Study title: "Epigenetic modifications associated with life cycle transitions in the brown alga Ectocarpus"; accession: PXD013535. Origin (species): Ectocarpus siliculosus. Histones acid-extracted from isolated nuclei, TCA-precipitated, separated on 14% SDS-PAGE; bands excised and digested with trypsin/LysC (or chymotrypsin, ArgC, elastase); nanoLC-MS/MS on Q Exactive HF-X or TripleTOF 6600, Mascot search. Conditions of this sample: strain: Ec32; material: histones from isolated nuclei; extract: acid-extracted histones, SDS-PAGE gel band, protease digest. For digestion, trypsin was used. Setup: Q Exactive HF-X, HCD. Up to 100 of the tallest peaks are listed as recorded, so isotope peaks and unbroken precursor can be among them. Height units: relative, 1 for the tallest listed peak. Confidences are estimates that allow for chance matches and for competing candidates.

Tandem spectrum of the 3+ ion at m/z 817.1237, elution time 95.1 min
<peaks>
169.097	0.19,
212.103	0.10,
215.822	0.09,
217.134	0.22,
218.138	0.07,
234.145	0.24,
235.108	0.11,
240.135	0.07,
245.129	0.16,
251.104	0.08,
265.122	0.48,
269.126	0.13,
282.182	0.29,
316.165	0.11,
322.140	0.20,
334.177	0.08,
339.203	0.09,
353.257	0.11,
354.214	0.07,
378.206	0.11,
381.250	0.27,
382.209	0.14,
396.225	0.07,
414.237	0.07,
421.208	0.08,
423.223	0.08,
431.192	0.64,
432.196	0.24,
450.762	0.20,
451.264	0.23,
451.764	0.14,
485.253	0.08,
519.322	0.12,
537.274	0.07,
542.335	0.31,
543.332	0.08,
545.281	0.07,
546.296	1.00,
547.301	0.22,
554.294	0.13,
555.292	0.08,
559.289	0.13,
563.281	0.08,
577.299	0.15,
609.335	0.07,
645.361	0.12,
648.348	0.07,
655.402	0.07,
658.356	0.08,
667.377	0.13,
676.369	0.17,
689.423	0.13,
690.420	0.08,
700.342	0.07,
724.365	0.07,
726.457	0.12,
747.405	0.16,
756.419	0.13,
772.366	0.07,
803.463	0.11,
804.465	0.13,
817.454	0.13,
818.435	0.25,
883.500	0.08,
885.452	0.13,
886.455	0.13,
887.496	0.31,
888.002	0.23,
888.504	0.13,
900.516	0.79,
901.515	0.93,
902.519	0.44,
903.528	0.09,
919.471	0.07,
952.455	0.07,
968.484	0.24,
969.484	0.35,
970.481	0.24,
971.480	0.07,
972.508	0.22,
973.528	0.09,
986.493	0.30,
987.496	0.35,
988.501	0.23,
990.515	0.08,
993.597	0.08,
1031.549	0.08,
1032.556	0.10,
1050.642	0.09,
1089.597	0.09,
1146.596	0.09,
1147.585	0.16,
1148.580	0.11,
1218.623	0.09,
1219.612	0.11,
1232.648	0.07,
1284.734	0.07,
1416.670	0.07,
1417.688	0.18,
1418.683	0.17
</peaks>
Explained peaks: 542.335 = y6, 655.402 = y7 +I, 726.457 = y8 +A, 993.597 = y11 +PAV, 1050.642 = y12 +G, 887.496 = y19^2+, 251.104 = b2 +SY, 322.140 = b3 +A, 421.208 = b4 +V, 577.299 = b6 +VG, 676.369 = b7 +V, 559.289 = b6-18, 658.356 = b7-18, 888.002 = y19^2+ 13C, 888.504 = y19^2+ 13C2
Sequences that fit:
1) SYAVVGVPPEVMGIGPAVAIPAAVGK (confidence 0.90)
Precursor error: +1.7 ppm
Species: Ectocarpus siliculosus
Residues the ladder does not order: S1-Y2, V5-G6, P8-I14, P16-V18, P21-K26